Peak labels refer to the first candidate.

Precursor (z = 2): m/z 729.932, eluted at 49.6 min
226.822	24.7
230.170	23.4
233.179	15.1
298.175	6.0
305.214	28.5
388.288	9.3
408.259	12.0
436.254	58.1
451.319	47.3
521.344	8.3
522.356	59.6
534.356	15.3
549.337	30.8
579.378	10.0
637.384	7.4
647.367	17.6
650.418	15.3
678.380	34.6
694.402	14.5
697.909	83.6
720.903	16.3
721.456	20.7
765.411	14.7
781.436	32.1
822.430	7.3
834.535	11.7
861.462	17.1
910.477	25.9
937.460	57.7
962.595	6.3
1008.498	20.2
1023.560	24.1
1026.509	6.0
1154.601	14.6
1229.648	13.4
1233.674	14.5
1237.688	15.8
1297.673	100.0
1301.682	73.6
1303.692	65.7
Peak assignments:
y1: 451.32
y2: 579.38
y3: 650.42
y4: 721.46
y5: 834.54
y6: 962.60
b3: 298.18
intact tag: 305.21
Match: PLSAQQLAAQK[TMTpro]
Confidence in the match: fairly high
Also possible: none close
Matched intensity: 14% | Bond coverage: 7 of 10 | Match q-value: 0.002 | Order not shown by the fragments: P1-S3, A4-Q5

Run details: The digestion used trypsin. MS used: Orbitrap Fusion Lumos.